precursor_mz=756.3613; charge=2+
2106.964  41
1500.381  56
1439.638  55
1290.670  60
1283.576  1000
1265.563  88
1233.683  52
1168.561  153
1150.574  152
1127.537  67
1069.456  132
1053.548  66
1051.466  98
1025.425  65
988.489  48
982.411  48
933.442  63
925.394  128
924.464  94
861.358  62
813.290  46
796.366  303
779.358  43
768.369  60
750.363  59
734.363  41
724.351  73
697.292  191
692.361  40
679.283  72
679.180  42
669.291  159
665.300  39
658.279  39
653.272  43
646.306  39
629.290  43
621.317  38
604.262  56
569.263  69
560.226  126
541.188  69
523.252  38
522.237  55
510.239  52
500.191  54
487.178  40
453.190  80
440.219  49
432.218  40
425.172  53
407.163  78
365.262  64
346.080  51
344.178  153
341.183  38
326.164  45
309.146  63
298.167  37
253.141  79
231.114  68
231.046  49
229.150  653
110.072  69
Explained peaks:
y2: 229.15
y3: 344.18
y10: 1053.55
b3: 346.08
b5: 560.23
b6: 697.29
b7: 796.37
b8: 925.39
b9: 982.41
b10: 1069.46
b11: 1168.56
b12: 1283.58
y3-H2O: 326.16
b6-H2O: 679.28
b10-H2O: 1051.47
b12-H2O: 1265.56
a6: 669.29
a7: 768.37
imm(H): 110.07
Peptide call: DDDITHVEGSVDPI
Match confidence: 0.99
PTMs: none
Formula: C63H98N16O27
Mass error: +19.4 ppm
Intensity explained: 59%
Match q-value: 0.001
Source protein: Obg-like ATPase 1 (OLA1, Q9NTK5)
Location: 129-142
Protein's organism: Homo sapiens
Residues the ladder does not order: P13-I14

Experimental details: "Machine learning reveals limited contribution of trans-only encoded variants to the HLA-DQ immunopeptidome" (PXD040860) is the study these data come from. The sample was taken from Homo sapiens. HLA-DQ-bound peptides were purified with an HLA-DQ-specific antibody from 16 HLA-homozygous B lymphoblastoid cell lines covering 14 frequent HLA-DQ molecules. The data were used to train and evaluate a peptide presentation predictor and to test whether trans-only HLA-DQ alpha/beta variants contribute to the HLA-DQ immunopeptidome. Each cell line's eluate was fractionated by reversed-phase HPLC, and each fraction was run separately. Sample conditions: run type: fraction series; strain: IHW09075; material: HLA-homozygous B lymphoblastoid cells; medium: RPMI with 15% fetal bovine serum and sodium pyruvate; extract: HLA-DQ-bound peptides (SPVL3 antibody affinity eluate); fraction: RP-HPLC fraction 20. Protease digestion: not performed. The mass spectrometer was TripleTOF 5600.